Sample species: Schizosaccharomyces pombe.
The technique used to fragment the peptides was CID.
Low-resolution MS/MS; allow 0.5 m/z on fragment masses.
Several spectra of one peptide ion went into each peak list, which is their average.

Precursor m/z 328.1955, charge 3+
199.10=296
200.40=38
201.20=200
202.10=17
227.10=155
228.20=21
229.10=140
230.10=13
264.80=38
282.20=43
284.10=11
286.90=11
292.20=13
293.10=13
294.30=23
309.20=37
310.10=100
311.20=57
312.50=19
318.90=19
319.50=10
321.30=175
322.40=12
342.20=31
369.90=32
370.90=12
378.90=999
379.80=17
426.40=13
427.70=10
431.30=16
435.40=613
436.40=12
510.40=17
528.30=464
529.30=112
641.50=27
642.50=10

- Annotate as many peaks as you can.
  294.30 y2 +FK | 528.30 y4 +PH | 264.80 y4²⁺ | 641.50 y5 +I | 321.30 y5²⁺ | 378.90 y6²⁺ +D | 435.40 y7²⁺ +L | 227.10 b2 +LL | 342.20 b3 +D | 369.90 y6-H2O²⁺ | 199.10 a2 | 529.30 y4 M+1 | 642.50 y5 M+1

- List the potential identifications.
  LLDIPHFK
Probability: 0.99

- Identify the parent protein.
  Zinc finger chaperone zpr1 (zpr1, O13724), residues 272 to 279.

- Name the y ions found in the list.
  y2, y4, y5, y6 and y7.

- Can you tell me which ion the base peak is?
  m/z 378.90 is assigned as y6²⁺, that is, the last 6 residues (DIPHFK), charge 2+.